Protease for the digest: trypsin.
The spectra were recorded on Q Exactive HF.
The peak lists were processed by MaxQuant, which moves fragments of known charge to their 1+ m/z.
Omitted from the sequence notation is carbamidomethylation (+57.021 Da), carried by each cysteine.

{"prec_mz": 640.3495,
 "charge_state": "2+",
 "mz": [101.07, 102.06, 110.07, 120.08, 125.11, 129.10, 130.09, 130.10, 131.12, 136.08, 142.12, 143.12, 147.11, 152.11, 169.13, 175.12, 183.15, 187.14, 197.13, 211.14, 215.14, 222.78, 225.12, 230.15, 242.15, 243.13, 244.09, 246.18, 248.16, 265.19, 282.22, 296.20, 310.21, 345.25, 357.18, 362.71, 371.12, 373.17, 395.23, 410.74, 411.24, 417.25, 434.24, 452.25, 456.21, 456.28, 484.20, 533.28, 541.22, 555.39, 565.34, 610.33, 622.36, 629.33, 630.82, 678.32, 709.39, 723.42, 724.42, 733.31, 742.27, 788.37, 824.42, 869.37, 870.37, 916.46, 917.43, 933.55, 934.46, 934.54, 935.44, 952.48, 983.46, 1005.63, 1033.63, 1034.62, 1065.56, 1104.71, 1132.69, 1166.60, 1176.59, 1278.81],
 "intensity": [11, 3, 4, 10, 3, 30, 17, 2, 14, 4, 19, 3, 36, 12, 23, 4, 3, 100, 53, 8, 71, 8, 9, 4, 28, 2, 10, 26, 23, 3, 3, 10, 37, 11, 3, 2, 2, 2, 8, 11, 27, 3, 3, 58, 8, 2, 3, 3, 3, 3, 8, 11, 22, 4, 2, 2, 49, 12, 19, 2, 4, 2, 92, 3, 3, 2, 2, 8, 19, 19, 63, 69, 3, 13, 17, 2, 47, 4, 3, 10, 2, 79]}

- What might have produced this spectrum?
  LTIQDSGIGFTK, very strong, 99%

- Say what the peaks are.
  101.07	imm. Q
120.08	imm. F
129.10	y1-H2O
130.09	y1-NH3
147.11	y1
187.14	a2
197.13	b2-H2O
215.14	b2
230.15	y2-H2O
242.15	int. IQ
244.09	int. QD
248.16	y2
310.21	b3-H2O
357.18	int. IQD
373.17	int. DSGI
395.23	y3
434.24	y4-H2O
452.25	y4
533.28	y10(2+)
565.34	y5
622.36	y6
709.39	y7
824.42	y8
934.46	y9-H2O
935.44	y9-NH3
952.48	y9
1065.56	y10
1166.60	y11